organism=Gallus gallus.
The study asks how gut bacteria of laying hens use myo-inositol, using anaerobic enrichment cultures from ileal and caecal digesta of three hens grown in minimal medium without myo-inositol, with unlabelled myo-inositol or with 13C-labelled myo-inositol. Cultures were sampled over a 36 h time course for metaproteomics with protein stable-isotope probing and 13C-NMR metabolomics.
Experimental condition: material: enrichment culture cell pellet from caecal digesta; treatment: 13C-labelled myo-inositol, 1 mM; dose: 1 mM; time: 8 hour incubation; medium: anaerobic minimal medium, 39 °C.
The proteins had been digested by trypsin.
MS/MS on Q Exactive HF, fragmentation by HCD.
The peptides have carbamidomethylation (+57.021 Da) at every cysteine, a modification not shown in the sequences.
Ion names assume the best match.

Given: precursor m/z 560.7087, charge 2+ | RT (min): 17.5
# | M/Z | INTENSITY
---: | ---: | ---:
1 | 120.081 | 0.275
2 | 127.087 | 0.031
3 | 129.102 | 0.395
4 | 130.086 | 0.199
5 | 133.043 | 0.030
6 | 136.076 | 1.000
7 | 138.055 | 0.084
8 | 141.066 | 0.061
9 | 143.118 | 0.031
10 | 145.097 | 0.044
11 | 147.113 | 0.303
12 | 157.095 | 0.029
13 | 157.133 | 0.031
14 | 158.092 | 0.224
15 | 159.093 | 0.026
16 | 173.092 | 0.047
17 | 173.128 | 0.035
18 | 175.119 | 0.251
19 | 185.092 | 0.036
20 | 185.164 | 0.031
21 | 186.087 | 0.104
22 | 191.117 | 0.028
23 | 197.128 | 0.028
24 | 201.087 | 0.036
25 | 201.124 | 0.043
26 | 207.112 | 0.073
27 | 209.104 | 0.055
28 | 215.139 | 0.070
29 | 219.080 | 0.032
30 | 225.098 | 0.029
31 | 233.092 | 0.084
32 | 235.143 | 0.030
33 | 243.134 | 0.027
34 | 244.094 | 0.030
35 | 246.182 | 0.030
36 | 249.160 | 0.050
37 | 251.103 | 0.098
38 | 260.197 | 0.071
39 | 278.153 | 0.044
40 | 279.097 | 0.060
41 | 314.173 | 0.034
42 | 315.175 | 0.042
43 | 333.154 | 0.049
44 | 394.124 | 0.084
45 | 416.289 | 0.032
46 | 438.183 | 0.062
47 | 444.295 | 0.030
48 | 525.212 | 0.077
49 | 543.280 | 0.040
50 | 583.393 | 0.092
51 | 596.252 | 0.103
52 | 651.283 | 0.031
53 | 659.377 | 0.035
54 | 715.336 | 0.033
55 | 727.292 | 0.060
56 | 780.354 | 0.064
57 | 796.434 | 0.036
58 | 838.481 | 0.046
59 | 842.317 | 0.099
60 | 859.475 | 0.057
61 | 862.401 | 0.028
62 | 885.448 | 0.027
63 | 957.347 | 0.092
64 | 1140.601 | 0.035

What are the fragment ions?
129.102  y1-H2O
130.086  y1-NH3
133.043  C(cam) immonium
136.076  Y immonium
147.113  y1
251.103  a2
278.153  y2
279.097  b2
394.124  b3
438.183  y3
525.212  y4
596.252  y5
727.292  y6
842.317  y7
957.347  y8

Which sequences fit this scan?
YDDMASCMK
Certainty: almost certain

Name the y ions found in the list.
y1, y2, y3, y4, y5, y6, y7 and y8.

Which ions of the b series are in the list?
b2 and b3.

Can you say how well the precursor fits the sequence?
Taking 560.7090 as the calculated m/z, the error equals -0.6 ppm.

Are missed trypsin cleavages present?
None present.